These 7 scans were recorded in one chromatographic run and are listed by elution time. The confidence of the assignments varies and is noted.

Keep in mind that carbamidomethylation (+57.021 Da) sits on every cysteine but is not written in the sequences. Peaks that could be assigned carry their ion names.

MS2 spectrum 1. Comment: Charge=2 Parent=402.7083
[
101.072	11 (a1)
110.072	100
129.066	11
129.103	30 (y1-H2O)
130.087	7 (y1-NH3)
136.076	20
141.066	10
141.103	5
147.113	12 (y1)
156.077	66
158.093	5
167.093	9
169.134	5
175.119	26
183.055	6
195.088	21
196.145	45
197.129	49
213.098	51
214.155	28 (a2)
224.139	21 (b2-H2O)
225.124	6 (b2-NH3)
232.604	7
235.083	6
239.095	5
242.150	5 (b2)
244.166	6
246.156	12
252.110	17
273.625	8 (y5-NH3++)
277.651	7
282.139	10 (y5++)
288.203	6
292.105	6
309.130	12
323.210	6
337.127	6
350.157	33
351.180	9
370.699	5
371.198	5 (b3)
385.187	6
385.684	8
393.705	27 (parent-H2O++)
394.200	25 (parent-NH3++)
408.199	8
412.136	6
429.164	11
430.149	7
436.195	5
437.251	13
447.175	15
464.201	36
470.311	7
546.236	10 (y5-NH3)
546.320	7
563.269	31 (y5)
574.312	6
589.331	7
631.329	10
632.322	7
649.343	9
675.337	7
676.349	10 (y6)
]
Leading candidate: QLEEASK, 0.80

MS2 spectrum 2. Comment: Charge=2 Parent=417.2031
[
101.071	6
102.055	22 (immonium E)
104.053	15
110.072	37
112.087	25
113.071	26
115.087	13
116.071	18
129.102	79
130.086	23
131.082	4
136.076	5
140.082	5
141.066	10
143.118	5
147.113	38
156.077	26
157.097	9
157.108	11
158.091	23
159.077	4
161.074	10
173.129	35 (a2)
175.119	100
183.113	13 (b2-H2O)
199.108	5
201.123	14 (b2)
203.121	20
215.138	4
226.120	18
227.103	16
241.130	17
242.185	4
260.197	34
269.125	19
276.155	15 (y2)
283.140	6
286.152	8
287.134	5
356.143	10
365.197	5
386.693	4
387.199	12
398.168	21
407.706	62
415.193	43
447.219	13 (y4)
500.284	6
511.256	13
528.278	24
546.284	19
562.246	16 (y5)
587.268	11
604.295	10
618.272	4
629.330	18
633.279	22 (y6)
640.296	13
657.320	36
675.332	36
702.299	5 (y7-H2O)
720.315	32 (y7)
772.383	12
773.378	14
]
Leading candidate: LSADGNKE, 0.90
Error: -1.2 ppm

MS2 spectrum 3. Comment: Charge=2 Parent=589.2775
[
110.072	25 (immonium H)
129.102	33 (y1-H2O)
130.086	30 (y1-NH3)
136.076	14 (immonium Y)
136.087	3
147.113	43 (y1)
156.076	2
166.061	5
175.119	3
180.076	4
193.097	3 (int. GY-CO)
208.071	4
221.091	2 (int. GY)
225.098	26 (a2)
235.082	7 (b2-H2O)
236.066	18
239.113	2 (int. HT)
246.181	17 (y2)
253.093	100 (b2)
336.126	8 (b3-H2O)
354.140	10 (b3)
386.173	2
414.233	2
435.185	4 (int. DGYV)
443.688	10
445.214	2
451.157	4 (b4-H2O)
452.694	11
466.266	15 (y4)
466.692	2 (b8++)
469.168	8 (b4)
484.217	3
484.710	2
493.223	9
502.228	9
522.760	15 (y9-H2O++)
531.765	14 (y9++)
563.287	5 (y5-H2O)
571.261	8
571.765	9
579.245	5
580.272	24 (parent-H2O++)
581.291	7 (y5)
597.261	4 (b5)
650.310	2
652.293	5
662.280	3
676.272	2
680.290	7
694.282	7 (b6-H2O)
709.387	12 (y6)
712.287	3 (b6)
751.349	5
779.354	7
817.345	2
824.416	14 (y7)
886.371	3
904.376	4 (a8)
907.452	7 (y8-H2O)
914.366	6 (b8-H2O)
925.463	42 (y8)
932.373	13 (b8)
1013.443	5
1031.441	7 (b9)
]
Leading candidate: DHTDKDGYVK, 0.99
Error: -0.6 ppm

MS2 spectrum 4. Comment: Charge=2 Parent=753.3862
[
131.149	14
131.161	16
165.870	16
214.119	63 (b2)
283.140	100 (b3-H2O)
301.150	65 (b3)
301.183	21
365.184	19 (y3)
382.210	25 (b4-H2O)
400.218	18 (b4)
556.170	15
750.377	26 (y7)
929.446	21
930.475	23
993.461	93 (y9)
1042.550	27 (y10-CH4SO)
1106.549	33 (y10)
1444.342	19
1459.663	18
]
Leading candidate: VNSVIDQGSQIM(+15.99)AK, 0.90
Error: +1.5 ppm

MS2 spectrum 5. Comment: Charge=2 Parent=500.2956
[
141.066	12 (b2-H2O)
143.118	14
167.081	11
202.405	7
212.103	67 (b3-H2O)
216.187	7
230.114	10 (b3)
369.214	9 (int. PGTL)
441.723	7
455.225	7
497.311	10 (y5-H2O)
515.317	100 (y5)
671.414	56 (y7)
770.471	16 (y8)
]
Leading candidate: GTAVGVPGTLK, 0.90
Error: +0.6 ppm

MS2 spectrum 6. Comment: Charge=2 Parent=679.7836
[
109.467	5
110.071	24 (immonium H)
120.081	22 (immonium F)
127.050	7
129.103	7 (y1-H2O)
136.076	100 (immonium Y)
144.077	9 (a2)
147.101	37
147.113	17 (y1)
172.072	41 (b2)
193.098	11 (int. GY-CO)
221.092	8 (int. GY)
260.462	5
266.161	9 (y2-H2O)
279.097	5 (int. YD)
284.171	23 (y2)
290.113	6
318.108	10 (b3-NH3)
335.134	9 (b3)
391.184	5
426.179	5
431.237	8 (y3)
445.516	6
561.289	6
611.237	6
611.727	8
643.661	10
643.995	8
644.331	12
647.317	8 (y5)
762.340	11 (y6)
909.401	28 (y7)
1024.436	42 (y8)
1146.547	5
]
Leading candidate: NGYDFDSEFHK, 0.99
Error: -3.6 ppm

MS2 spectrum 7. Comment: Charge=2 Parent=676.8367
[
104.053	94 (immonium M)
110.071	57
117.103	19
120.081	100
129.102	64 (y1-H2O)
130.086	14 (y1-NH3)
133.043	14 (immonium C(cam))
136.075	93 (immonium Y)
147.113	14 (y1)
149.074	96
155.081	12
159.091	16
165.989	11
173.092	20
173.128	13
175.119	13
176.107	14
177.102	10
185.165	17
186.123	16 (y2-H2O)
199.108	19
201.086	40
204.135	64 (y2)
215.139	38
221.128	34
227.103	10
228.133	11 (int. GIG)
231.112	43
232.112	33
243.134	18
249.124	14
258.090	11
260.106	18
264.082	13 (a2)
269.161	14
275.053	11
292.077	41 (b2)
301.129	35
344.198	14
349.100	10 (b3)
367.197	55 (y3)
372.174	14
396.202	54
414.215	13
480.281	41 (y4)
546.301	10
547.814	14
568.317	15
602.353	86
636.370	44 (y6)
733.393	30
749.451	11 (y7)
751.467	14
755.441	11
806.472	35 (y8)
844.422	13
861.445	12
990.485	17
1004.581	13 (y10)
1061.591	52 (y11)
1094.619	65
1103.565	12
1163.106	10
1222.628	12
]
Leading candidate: MCGPTGIGVLYGK, 0.99
Error: -2.9 ppm

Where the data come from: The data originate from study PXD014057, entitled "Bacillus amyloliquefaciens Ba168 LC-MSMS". Sample source (organism): Bacillus amyloliquefaciens. Experimental condition: strain: Ba168 (CGMCC 6462); material: culture supernatant proteins; medium: inorganic nitrogen medium (glucose, ammonium sulfate); time: 72 h; extract: ammonium sulfate precipitate, tryptic digest. Proteins were proteolysed with trypsin. Instrument of acquisition: Q Exactive.